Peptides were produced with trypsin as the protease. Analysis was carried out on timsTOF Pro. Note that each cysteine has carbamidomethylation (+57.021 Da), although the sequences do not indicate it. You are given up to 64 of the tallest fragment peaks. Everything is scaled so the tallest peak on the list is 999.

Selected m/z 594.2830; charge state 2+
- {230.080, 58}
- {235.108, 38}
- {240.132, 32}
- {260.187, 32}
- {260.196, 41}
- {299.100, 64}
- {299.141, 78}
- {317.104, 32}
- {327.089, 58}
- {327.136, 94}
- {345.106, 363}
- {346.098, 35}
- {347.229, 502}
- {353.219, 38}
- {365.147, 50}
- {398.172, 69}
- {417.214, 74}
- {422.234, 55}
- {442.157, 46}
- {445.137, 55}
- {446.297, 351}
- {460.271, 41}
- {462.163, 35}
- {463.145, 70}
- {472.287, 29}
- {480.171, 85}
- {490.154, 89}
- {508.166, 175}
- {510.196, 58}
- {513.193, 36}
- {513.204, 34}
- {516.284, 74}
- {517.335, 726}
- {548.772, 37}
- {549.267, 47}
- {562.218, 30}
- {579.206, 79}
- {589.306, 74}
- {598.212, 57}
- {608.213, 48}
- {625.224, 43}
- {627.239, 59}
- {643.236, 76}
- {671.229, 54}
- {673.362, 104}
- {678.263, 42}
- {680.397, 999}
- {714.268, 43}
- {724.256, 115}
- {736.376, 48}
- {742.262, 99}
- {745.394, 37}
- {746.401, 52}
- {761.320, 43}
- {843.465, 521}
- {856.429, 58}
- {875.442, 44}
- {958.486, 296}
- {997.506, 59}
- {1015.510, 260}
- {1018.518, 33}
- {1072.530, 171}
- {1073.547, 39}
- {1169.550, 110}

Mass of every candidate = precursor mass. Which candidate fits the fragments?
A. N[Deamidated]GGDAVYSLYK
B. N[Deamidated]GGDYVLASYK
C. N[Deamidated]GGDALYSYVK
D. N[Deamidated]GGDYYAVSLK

D fits best.

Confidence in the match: 0.99
Peaks accounted for: 680.397 (y6), 517.335 (y5), 843.465 (y7), 347.229 (y3), 345.106 (b4), 446.297 (y4), 958.486 (y8), 1015.510 (y9), 508.166 (b5), 1072.530 (y10), 724.256 (b7-H2O), 742.262 (b7), 327.136 (YY internal), 490.154 (b5-H2O), 480.171 (a5), 299.141 (YY-CO internal), 643.236 (a6), 398.172 (YYA internal), 997.506 (y9-H2O), 230.080 (b3), 327.089 (b4-H2O), 422.234 (y7++), 671.229 (b6), 442.157 (DYY internal), 714.268 (a7), 260.196 (y2), 235.108 (YA internal)